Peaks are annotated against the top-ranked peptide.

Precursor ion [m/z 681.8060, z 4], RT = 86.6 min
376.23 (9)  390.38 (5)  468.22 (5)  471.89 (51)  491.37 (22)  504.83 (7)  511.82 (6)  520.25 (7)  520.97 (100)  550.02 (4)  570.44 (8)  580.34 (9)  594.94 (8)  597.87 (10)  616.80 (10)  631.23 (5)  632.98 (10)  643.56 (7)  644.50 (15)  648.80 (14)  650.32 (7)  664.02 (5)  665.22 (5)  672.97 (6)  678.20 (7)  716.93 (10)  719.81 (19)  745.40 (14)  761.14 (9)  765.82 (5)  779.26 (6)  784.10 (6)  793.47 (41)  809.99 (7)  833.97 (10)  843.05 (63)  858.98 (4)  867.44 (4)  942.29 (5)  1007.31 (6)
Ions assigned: y1 (376.23) | b2 (468.22) | y7-H3PO4^2 (471.89) | y2 (491.37) | y7^2 (520.97) | y8^2 (570.44) | b4-H3PO4 (580.34) | y9-H3PO4^2 (594.94) | b9^2 (597.87) | b4 (678.20) | y11-H3PO4^2 (716.93) | b11^2 (719.81) | y11^2 (765.82) | b5 (779.26) | b12^2 (793.47) | y13-H3PO4^2 (809.99) | b13-H2O^2 (833.97) | b13^2 (843.05) | y13^2 (858.98) | y14-H3PO4^2 (867.44)
Possible identities:
#1 (tmt)-AS(ph)PITNDGEDEFVPS(ph)DGLDK(tmt) - 98%
Modified residues: a TMT 6/10/11-plex tag on the N-terminus, phosphorylation on S2, phosphorylation on S15 and a TMT 6/10/11-plex tag on K20 | Elemental formula: C105[13C]8H178N24[15N]2O47P2 | Monoisotopic mass: 2723.2022 Da | Mass error: -2.7 ppm | Matched intensity: 72% | Bond coverage: 10 of 19 | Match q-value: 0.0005 | Protein's organism: Homo sapiens

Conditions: Source organism: Homo sapiens. Recorded for this sample: strain: HEK293T; material: cells; extract: phosphopeptide enrichment (Fe-NTA); fraction: 2. Proteolysis: trypsin. The spectra come from Orbitrap Fusion Lumos, and fragmentation was by CID. Fragment masses are of low resolution, good to about 0.5 m/z.